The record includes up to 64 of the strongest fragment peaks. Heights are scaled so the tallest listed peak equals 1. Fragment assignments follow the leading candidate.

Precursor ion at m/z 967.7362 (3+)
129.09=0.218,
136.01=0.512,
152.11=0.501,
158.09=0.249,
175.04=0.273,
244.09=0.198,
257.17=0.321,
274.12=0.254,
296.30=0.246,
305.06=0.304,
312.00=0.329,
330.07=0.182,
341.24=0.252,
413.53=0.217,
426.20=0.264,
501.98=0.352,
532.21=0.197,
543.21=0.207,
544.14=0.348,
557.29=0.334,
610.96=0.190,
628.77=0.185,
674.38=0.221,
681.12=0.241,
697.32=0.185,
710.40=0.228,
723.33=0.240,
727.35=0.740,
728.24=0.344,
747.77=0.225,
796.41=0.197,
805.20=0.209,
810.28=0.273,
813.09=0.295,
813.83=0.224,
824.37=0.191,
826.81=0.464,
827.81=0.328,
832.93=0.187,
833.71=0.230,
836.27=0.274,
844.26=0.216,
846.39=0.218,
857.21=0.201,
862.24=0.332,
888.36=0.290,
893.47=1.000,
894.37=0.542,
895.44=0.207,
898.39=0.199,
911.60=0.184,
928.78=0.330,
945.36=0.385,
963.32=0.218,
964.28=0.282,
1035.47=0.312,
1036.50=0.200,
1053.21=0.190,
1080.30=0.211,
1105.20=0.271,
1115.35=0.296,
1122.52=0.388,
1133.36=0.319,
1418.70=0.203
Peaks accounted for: 175.04 = y1 +R, 274.12 = y2 +V, 501.98 = y4 +VE, 727.35 = y6 +PQ, 1133.36 = y10, 610.96 = y11^2 +S, 244.09 = b2 +SR, 862.24 = b8, 963.32 = b9 +T, 833.71 = b23^3, 158.09 = y1-NH3, 796.41 = y7-H3PO4, 893.47 = y8-H3PO4, 964.28 = y9-H3PO4, 1035.47 = y10-H3PO4, 1122.52 = y11-H3PO4, 945.36 = b9-H2O, 836.27 = b16-H3PO4^2, 844.26 = b8-H2O or b24-H3PO4^3, 1115.35 = y10-H2O or y21-H3PO4^2, 728.24 = y6 M+1, 1036.50 = y10-H3PO4 M+1
Ranking: {"SRDESASETSTPS(ph)EHSAAPS(ph)PQVEVR": 0.50, "SRDESASETST(ph)PSEHSAAPS(ph)PQVEVR": 0.15, "SRDESASETS(ph)TPSEHSAAPS(ph)PQVEVR": 0.10, "something unlisted": 0.25}
Measured neutral mass: 2900.187 Da

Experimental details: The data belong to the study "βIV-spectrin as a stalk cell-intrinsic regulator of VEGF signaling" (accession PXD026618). Material from Mus musculus was analysed. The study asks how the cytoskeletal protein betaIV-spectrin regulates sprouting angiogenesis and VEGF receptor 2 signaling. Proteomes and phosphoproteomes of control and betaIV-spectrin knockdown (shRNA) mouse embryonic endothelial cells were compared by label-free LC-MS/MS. Experimental condition: material: endothelial cells; extract: phosphopeptide enrichment, TiO2. MS used: Orbitrap Fusion Lumos. Fragment masses are of low resolution, good to about 0.5 m/z.